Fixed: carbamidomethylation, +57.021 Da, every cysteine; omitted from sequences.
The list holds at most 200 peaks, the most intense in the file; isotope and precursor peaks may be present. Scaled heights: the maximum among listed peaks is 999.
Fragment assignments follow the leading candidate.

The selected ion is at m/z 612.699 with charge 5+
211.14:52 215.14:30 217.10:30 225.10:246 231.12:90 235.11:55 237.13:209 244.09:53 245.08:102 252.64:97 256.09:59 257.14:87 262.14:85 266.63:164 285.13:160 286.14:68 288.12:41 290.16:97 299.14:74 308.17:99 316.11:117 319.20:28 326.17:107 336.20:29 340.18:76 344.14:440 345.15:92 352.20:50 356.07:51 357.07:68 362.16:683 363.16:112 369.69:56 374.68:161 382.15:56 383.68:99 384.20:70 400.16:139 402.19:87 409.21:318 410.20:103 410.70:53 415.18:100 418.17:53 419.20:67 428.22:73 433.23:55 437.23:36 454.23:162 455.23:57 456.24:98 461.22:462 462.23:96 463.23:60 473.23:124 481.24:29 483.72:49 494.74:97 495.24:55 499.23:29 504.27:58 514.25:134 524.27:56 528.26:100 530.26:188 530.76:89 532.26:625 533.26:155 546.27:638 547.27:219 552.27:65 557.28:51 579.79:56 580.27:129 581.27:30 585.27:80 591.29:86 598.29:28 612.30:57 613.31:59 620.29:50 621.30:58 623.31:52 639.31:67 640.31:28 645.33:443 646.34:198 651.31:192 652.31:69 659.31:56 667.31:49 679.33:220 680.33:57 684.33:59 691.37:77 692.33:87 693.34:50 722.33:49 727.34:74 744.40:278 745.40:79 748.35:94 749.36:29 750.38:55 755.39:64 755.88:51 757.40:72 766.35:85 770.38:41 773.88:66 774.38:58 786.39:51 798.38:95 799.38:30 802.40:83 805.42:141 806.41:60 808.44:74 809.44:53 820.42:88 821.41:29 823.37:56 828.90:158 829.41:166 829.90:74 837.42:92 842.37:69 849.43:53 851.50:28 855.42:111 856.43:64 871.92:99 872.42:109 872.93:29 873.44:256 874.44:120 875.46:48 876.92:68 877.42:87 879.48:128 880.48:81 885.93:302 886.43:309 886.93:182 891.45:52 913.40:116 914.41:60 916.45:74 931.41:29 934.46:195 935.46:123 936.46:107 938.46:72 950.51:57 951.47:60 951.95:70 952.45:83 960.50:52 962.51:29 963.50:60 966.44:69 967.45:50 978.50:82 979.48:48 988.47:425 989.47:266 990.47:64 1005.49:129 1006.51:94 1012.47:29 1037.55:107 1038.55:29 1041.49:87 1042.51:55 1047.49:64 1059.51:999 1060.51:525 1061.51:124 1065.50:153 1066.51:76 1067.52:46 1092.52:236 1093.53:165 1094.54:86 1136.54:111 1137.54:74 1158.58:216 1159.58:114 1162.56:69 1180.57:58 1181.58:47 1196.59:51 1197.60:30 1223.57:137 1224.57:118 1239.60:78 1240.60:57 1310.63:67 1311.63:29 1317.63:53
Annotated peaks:
262.14 → y2
409.21 → y3
546.27 → y4
645.33 → y5
744.40 → y6
873.44 → y7
988.47 → y8
494.74 → y8++
1059.51 → y9
530.26 → y9++
1158.58 → y10
579.79 → y10++
871.92 → y15++
225.10 → b2
362.16 → b3
461.22 → b4
231.12 → b4++
532.26 → b5
266.63 → b5++
679.33 → b6
383.68 → b7++
419.20 → b8++
966.44 → b9
483.72 → b9++
1180.57 → b11
1317.63 → b12
659.31 → b12++
828.90 → b15++
885.93 → b16++
528.26 → y4-H2O
428.22 → y7-H2O++
1041.49 → y9-H2O
344.14 → b3-H2O
514.25 → b5-H2O
748.35 → b7-H2O
374.68 → b7-H2O++
410.20 → b8-H2O++
1162.56 → b11-H2O
876.92 → b16-H2O++
877.42 → b16-NH3++
433.23 → a4
504.27 → a5
211.14 → int. PI
215.14 → int. LT
217.10 → int. FS-H2O
235.11 → int. FS
237.13 → int. HV
244.09 → int. EN
245.08 → int. DE
257.14 → int. HF-CO
285.13 → int. HF
286.14 → int. VAD
288.12 → int. SAE
308.17 → int. HVA
316.11 → int. ADE
336.20 → int. VVH
352.20 → int. LTH
400.16 → int. HFD
415.18 → int. VADE
454.23 → int. PIEN
481.24 → int. ELTH
499.23 → int. VHFD
585.27 → int. PIENM
684.33 → int. PIENMV
345.15 → b3-H2O isotope
363.16 → b3 isotope
410.70 → b8-H2O++ isotope
455.23 → int. PIEN isotope
462.23 → b4 isotope
463.23 → b4 2nd isotope
495.24 → y8++ isotope
533.26 → b5 isotope
547.27 → y4 isotope
646.34 → y5 isotope
680.33 → b6 isotope
745.40 → y6 isotope
749.36 → b7-H2O isotope
829.41 → b15++ isotope
872.42 → y15++ isotope
872.93 → y15++ 2nd isotope
874.44 → y7 isotope
875.46 → y7 2nd isotope
886.43 → b16++ isotope
886.93 → b16++ 2nd isotope
967.45 → b9 isotope
989.47 → y8 isotope
990.47 → y8 2nd isotope
1060.51 → y9 isotope
1061.51 → y9 2nd isotope
1159.58 → y10 isotope
Sequence: SHHVAFSAELTHPIENMVADEVVHFDK
Estimated confidence: 99%
Molecular formula: C136H203N37O42S | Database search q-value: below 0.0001 | Protein match: Heavy metal-binding protein HIP (MEDL_16666, A0A8S3R300) | Organism: Mytilus edulis

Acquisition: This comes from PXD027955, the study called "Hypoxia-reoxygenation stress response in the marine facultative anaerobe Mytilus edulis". In terms of species, the sample is from Mytilus edulis. Sample details: material: digestive gland mitochondria; extract: phosphoprotein enrichment; treatment: hypoxia-reoxygenation (10 min anoxia, 15 min reoxygenation). The enzyme used for digestion was trypsin. The instrument used was Q Exactive.